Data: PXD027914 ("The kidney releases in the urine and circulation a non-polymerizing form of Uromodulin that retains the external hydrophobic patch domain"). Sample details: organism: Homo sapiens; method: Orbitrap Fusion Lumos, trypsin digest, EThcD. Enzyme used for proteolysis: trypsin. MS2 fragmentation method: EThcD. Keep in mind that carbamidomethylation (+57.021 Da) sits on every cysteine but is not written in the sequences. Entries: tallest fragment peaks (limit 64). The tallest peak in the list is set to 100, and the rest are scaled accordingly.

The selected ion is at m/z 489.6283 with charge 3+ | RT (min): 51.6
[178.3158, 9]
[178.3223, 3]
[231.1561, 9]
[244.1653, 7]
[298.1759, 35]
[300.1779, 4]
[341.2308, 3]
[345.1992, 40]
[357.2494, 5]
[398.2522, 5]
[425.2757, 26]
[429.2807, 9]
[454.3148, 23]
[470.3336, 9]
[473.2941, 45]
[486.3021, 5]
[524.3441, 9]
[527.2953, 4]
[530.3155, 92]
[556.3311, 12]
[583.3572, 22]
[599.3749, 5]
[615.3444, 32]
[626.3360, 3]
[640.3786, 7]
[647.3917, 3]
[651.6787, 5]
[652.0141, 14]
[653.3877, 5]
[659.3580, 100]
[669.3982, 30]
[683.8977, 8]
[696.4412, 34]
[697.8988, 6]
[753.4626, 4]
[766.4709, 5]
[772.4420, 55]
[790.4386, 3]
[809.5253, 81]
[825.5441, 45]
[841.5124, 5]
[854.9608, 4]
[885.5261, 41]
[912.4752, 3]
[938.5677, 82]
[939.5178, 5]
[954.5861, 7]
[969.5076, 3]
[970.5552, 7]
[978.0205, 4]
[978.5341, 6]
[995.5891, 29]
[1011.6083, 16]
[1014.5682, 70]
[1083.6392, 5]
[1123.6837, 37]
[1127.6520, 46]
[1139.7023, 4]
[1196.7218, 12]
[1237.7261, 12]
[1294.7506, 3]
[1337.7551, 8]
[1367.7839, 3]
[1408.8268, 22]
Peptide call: RGNKGELLEILPK, probability 99%
Mods: none | Molecular formula: C65H115N19O19 | Calculated monoisotopic mass: 1465.8617 Da | Explained intensity: 76%
Annotation:
c2 231.16
y2 244.17
a3 300.18
z3 341.23
c3 345.20
y3 357.25
z4 454.31
y4 470.33
c4 473.29
c5 530.32
z5 583.36
y5 599.37
c6 659.36
c12++ 669.40
z6 696.44
c7 772.44
z7 809.53
y7 825.54
c8 885.53
z8 938.57
y8 954.59
z9 995.59
y9 1011.61
c9 1014.57
z10 1123.68
c10 1127.65
y10 1139.70
z11 1237.73
z12 1294.75